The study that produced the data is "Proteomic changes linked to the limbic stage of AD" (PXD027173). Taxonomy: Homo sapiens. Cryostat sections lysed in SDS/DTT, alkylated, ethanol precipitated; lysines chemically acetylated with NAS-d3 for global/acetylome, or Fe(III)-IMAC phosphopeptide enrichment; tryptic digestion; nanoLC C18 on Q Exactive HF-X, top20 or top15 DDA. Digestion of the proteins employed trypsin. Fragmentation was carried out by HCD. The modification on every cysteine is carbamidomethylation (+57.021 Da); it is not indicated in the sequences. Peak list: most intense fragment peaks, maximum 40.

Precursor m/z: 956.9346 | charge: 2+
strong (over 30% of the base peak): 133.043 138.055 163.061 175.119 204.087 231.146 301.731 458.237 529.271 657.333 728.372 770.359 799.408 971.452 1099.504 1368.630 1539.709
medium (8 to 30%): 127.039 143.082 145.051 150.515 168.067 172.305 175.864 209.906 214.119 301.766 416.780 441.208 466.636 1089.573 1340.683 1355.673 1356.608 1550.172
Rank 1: AAACPSGAQQGDAAGAAPGER
Reliability: 99%
Close rivals: none
Intensity explained: 50% | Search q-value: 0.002 | Source protein: Neuronal pentraxin receptor (NPTXR, O95502) | Position in protein: 100-120 | Specificity: one end was not made by the enzyme | Order not shown by the fragments: P5-Q9, G11-D12, G15-A16, P18-E20
Fragment matches: y1 = 175.119 | y4 = 458.237 | y5 = 529.271 | y7 = 657.333 | y8 = 728.372 | y9 = 799.408 | y11 = 971.452 | y12 = 1099.504 | y17 = 1539.709 | y17^2+ = 770.359 | b2 = 143.082 | b3 = 214.119 | y4-17 = 441.208 | Imm-C(cam) = 133.043